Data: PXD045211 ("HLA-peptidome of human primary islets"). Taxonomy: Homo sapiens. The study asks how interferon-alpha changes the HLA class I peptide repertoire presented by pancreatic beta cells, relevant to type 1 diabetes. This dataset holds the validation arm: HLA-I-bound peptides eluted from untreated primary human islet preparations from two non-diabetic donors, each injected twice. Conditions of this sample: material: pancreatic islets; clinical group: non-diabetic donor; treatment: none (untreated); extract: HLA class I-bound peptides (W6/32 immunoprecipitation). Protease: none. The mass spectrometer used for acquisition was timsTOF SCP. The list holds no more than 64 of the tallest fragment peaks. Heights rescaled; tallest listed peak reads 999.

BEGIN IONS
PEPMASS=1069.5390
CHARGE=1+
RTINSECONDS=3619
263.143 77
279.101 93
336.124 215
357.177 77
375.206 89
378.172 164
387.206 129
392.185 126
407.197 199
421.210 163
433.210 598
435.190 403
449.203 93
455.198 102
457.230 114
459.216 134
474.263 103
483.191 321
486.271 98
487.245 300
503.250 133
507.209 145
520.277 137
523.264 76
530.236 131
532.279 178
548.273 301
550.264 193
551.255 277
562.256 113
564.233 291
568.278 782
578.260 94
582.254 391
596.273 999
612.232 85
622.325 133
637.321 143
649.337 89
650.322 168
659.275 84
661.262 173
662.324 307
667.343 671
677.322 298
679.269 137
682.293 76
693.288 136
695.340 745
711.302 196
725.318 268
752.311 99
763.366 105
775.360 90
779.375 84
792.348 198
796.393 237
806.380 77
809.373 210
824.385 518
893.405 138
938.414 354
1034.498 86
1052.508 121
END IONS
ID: FLGDYVENL
Match confidence: 0.99
Close rivals: none
Molecular formula: C50H72N10O16; Theoretical neutral mass: 1068.5128 Da; Explained intensity: 51%; Backbone bonds with an ion: 5 of 8; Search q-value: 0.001; Residues whose order the peaks leave open: F1-L2, G3-D4, N8-L9
Explained peaks:
474.263  y4
637.321  y5 +Y
809.373  y7 +GD
433.210  b4
596.273  b5 +Y
695.340  b6 +V
824.385  b7 +E
357.177  y3-18
457.230  y4-17
792.348  y7-17
578.260  b5-18
677.322  b6-18
806.380  b7-18
568.278  a5
667.343  a6
796.393  a7
1052.508  p-17
336.124  int GDY
378.172  int DYV
392.185  int YVE
435.190  int GDYV
449.203  int LGDY
507.209  int DYVE